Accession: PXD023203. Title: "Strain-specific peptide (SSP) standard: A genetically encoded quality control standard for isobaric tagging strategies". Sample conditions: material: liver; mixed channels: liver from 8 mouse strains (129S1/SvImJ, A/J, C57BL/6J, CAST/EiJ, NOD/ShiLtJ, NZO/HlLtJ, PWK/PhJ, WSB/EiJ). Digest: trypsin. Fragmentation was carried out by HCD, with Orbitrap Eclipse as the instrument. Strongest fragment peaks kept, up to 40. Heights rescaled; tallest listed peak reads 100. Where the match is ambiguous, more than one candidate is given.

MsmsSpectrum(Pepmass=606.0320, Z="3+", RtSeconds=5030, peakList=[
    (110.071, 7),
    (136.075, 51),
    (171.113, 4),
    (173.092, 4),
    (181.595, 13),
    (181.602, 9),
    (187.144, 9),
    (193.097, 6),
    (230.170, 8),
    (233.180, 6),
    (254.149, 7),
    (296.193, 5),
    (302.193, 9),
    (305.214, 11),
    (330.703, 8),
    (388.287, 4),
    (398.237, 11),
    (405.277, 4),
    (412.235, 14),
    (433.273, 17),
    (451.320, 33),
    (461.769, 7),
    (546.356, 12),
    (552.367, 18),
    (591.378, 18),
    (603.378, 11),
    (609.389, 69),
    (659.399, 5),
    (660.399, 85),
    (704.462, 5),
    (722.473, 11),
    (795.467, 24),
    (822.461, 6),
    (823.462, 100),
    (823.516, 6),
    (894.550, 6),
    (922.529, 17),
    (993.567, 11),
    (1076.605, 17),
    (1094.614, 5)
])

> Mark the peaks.
y(1) (451.320), y(2) (552.367), y(3) (609.389), y(4) (722.473), y(5) (823.516), y(6) (894.550), b(1) (433.273), b(2) (546.356), b(3) (603.378), b(4) (660.399), b(5) (823.462), b(6) (922.529), b(7) (993.567), b(8) (1094.614), y(3)-18 (591.378), y(3)-18^2 (296.193), y(4)-18 (704.462), b(8)-18 (1076.605), a(1) (405.277), a(5) (795.467), internal-LG (171.113), internal-AT (173.092), imm(Y) (136.075), intact tag (305.214)

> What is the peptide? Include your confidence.
[TMTpro]-QLGGYVATIGTK[TMTpro] (0.99)